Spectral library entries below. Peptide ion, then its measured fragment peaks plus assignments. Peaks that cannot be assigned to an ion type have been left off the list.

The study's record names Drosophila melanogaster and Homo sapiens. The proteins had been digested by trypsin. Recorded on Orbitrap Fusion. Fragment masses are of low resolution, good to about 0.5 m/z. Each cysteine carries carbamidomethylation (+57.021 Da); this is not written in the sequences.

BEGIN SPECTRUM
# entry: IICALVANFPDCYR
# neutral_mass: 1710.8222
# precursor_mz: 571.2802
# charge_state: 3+
[120.1:81] imm F
[175.1:9] y(1)
[227.1:9] b(2)
[355.7:44] y(5)²⁺
[387.2:5] b(3)
[429.3:9] y(6)²⁺
[458.2:19] b(4)
[459.2:7] b(4) M+1
[498.1:24] y(3)
[499.1:8] y(3) M+1
[613.2:27] y(4)
[614.1:11] y(4) M+1
[642.3:5] a(6)
[670.2:12] b(6)
[693.2:5] y(5)-NH3
[710.2:100] y(5)
[711.2:41] y(5) M+1
[741.3:6] b(7)
[857.2:8] y(6)
[971.3:6] y(7)
[1025.3:5] y(8)-NH3
[1042.3:7] y(8)
END SPECTRUM
Chance of being right: 0.99

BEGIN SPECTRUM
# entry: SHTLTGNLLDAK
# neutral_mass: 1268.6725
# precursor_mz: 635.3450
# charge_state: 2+
[129.1:42] y(1)-H2O
[147.1:40] y(1)
[197.1:16] a(2)
[218.1:25] y(2)
[225.1:100] b(2)
[299.2:16] b(6)²⁺
[326.1:24] b(3)
[626.1:93] p-H2O²⁺
[730.3:14] y(7)
[831.3:16] y(8)
[944.4:30] y(9)
[1045.5:38] y(10)
[1046.5:19] y(10) M+1
END SPECTRUM
Chance of being right: 0.99

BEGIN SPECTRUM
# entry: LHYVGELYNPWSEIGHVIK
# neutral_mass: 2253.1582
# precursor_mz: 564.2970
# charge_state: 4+
[129.1:20] y(1)-H2O
[136.1:100] imm Y
[147.1:17] y(1)
[251.1:24] b(2)
[359.2:21] y(3)
[389.2:28] y(10)³⁺ or y(7)-H2O²⁺
[414.2:27] b(3)
[553.2:17] y(5)
[583.5:68] y(10)²⁺
[614.3:34] y(16)³⁺
[640.4:16] y(11)²⁺
[699.3:44] b(6)
[700.3:26] b(6) M+1
[812.3:36] b(7)
[813.3:19] b(7) M+1
[882.4:39] y(8)
[883.4:16] y(8) M+1
END SPECTRUM
Chance of being right: 0.99

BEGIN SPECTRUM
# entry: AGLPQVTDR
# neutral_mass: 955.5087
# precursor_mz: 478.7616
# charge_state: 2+
[129.3:13] b(2)
[157.3:3] y(1)-H2O
[175.3:20] y(1)
[242.3:5] b(3)
[290.3:3] y(2)
[358.4:100] y(6)²⁺
[391.3:12] y(3)
[415.0:3] y(7)²⁺
[472.3:7] y(4)-H2O
[490.3:33] y(4)
[491.3:7] y(4) M+1
[600.3:7] y(5)-H2O
[601.3:11] y(5)-NH3
[602.3:3] y(5)-NH3 M+1
[618.3:26] y(5)
[619.3:6] y(5) M+1
[715.3:73] y(6)
[716.3:23] y(6) M+1
END SPECTRUM
Chance of being right: 0.99

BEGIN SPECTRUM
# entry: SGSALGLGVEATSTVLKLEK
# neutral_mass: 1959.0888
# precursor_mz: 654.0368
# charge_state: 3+
[129.1:60] y(1)-H2O
[145.0:23] b(2)
[147.1:33] y(1)
[232.1:27] b(3)
[371.2:27] y(3)-H2O
[630.4:33] y(5)
[648.1:26] p-H2O³⁺
[687.6:47] y(13)²⁺
[773.0:100] y(15)²⁺
[829.4:48] y(16)²⁺
[917.4:25] y(8)
[1018.4:40] y(9)
[1089.6:28] y(10)
[1218.6:30] y(11)
END SPECTRUM
Chance of being right: 0.99